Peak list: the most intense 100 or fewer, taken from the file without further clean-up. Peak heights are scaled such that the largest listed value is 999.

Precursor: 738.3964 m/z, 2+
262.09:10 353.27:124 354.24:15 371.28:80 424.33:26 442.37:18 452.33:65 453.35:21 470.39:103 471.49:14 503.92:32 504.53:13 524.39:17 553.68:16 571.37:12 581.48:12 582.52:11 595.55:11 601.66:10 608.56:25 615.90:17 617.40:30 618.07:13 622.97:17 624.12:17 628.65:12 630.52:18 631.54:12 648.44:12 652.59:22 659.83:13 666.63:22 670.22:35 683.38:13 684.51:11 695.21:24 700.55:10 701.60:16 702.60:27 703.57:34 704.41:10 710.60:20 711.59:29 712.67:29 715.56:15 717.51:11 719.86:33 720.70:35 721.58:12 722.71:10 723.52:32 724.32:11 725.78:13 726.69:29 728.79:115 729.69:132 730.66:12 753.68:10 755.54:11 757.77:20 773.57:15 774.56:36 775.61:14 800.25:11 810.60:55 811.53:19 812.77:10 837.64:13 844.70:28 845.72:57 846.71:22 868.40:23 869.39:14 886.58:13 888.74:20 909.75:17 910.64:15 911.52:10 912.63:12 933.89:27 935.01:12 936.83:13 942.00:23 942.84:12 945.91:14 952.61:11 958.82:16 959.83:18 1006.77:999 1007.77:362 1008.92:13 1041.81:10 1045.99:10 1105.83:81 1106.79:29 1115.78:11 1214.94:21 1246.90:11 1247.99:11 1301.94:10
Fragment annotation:
mz,ion
353.27,b3-18
371.28,b3
452.33,b4-18
470.39,b4
471.49,b4+i
503.92,y9^2
617.40,y11^2
652.59,y5
666.63,b6
723.52,y6
729.69,prec-18^2
810.60,y7
811.53,y7+i
1006.77,y9
1007.77,y9+i
1105.83,y10
1106.79,y10+i
Call: ELQVPVSAQYVSR
Conf.: 99%
PTMs: none | Formula: C65H106N18O21 | Monoisotopic mass: 1474.7780 Da | Precursor error: +0.2 ppm | Matched intensity: 59% | Observed mass: 1474.778 Da

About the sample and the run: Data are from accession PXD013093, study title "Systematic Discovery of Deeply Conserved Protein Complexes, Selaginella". Sample organism: Selaginella moellendorffii. Experimental condition: run type: fraction series; material: green tissue; extract: native protein extract, size exclusion chromatography; fraction: SEC fraction 26. Cleavage enzyme: trypsin. Instrument used: Orbitrap Fusion Lumos. Fragment masses are of low resolution, good to about 0.5 m/z.